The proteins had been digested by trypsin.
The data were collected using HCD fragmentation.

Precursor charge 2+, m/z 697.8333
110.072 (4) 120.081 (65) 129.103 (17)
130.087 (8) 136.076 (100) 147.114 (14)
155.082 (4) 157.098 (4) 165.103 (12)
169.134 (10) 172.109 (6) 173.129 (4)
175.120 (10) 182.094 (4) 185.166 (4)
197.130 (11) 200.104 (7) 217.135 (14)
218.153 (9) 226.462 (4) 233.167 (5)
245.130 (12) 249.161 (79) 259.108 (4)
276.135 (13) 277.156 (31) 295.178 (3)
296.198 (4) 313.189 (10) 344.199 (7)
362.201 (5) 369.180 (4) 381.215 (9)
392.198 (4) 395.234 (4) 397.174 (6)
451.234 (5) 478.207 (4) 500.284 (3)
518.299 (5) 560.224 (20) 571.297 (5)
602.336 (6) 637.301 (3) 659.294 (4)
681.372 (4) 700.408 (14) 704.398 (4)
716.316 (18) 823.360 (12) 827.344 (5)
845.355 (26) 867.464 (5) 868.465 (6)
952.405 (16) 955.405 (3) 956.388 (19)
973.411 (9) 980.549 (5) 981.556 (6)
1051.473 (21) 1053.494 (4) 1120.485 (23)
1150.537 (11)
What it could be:
#1 FPVVEGEADEFR: 99%
Modified residues: none; Intensity explained: 23%; Bond coverage: 7 of 11
Labelled peaks:
| m/z | ion |
|---|---|
| 120.081 | F immonium |
| 175.120 | y1 |
| 217.135 | a2 |
| 245.130 | b2 |
| 296.198 | internal PVV |
| 344.199 | b3 |
| 451.234 | y3 |
| 637.301 | y5 |
| 823.360 | y7 |
| 952.405 | y8 |
| 1051.473 | y9 |
| 1150.537 | y10 |